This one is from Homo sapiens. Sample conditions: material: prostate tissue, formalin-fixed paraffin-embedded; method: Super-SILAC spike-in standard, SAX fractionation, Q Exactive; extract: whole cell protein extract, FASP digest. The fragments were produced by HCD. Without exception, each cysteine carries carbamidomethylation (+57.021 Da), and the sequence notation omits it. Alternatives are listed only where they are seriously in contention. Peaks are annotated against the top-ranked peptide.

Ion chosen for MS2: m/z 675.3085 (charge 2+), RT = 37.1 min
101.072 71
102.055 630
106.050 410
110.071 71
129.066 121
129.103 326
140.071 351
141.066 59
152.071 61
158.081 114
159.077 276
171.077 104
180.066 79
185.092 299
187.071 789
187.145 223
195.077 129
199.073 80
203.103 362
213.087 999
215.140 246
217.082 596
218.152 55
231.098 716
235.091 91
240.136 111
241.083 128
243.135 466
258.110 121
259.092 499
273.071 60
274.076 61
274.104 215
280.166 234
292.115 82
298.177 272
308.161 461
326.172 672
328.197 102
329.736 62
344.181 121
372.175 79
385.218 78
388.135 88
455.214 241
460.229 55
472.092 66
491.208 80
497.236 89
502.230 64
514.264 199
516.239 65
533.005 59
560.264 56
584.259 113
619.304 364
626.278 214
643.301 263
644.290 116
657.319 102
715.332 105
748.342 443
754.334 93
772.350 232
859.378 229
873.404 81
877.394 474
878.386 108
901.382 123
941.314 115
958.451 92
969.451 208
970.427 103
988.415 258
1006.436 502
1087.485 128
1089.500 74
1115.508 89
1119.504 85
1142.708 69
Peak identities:
mz,ion
106.050,y1+
235.091,y2+
292.115,y3+
491.208,y5+
619.304,y6+
748.342,y7+
877.394,y8+
1006.436,y9+
1119.504,y10+
560.264,y10++
231.098,b2+
344.181,b3+
1115.508,b10+
217.082,y2-H2O+
274.104,y3-H2O+
859.378,y8-H2O+
988.415,y9-H2O+
213.087,b2-H2O+
326.172,b3-H2O+
455.214,b4-H2O+
584.259,b5-H2O+
969.451,b8-H2O+
970.427,b8-NH3+
102.055,a1+
203.103,a2+
129.066,int(AG)
159.077,int(GE-CO)
187.071,int(GE)
187.145,int(TI-CO)
215.140,int(TI)
241.083,int(EQ(deam)-H2O)
243.135,int(IE)
258.110,int(AGE)
259.092,int(EQ(deam))
328.197,int(KQA)
372.175,int(IEQ(deam))
385.218,int(KQAG)
388.135,int(EQ(deam)E)
101.072,immonium Q
Proposed peptide: ETIEQ(deam)EKQAGES (99%)
Molecular formula: C54H88N14O26 | Calculated mass: 1348.5994 Da | Explained intensity: 67% | Backbone bonds with an ion: 9 of 11 | From protein: Thymosin beta-4 (TMSB4X, P62328) | Species: Homo sapiens